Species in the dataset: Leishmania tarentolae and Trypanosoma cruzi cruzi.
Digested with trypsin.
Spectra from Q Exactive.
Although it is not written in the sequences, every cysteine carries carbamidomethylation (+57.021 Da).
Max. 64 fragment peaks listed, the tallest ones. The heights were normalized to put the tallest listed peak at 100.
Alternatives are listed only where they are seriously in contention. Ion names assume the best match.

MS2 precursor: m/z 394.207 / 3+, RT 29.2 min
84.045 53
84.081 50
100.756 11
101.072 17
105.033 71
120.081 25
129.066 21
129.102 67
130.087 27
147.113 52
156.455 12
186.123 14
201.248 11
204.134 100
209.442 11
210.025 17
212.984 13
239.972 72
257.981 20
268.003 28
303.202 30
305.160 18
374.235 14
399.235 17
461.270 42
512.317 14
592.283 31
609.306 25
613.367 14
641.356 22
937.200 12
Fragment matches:
- 84.05: imm. Q-NH3
- 84.08: imm. K-NH3
- 101.07: imm. Q
- 120.08: imm. F
- 129.10: y1-H2O
- 130.09: y1-NH3
- 147.11: y1
- 186.12: y2-H2O
- 204.13: y2
- 303.20: y3
- 374.24: y4
- 461.27: y5
- 592.28: b6
Sequence: SSRFGGQSAVGK [0.99]
Modified residues: none; Molecular formula: C49H81N17O17; Intensity explained: 56%; Bond coverage: 6 of 11; Measured neutral mass: 1179.599 Da